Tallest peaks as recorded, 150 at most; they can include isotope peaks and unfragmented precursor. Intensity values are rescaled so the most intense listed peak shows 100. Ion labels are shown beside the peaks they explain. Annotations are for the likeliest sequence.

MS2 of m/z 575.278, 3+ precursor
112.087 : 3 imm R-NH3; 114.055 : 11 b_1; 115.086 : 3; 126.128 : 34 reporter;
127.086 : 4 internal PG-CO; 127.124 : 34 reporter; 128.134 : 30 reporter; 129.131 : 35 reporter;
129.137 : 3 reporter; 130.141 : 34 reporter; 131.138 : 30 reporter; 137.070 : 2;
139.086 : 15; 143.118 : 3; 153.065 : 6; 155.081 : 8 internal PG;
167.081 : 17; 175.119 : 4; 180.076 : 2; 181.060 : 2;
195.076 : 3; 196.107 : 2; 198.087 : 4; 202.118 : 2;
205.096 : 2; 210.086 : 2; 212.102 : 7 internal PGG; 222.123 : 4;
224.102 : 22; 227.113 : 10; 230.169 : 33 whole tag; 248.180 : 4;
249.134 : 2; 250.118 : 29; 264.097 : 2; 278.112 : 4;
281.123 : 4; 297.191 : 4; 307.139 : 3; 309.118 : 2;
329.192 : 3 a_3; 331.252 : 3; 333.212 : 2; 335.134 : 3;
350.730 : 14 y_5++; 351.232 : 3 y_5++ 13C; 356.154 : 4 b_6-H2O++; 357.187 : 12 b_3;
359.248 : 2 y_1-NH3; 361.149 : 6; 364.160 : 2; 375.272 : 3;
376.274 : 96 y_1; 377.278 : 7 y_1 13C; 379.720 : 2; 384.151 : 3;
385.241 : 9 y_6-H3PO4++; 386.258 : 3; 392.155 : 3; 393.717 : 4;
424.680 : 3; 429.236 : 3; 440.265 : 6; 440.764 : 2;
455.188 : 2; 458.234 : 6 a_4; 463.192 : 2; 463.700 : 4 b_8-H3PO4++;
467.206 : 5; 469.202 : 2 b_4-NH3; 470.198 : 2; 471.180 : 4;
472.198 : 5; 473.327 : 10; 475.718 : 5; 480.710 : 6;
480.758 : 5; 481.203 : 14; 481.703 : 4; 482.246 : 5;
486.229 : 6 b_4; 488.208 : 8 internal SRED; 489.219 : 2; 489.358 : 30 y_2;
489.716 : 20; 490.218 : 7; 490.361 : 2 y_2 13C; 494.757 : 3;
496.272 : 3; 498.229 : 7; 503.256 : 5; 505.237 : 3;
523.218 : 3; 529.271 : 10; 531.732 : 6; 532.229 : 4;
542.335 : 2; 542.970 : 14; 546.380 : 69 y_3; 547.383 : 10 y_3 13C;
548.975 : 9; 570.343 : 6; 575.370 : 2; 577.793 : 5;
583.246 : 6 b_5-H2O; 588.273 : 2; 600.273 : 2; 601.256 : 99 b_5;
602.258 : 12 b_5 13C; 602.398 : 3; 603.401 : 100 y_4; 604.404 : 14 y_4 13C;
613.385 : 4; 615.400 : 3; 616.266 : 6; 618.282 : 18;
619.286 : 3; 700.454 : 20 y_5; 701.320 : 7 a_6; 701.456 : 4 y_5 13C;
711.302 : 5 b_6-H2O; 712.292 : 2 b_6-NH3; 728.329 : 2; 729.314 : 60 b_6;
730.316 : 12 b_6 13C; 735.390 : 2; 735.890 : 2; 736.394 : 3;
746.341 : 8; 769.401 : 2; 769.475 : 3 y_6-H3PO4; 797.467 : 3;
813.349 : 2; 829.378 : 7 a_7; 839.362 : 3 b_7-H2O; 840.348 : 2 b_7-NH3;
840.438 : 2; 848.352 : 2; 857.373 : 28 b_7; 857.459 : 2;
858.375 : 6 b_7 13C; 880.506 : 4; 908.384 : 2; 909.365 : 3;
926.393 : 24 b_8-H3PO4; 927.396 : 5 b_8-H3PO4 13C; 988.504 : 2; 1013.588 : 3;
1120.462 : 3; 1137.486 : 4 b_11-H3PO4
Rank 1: (ac)-ASREDQQS(ph)PGGLK(tmt) (confident)
Modifications: acetylation on the N-terminus, phosphorylation on S8 and a TMT 6/10/11-plex tag on K13 | Calculated monoisotopic mass: 1722.8141 Da | Bond coverage: 11 of 12 | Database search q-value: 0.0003 | Species: Chlamydomonas reinhardtii | Order not shown by the fragments: S2-R3

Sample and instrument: Biological source: Chlamydomonas reinhardtii. The sample: method: TMT 6-plex, Q Exactive Plus. enzyme=trypsin. The peptide ions were fragmented by HCD.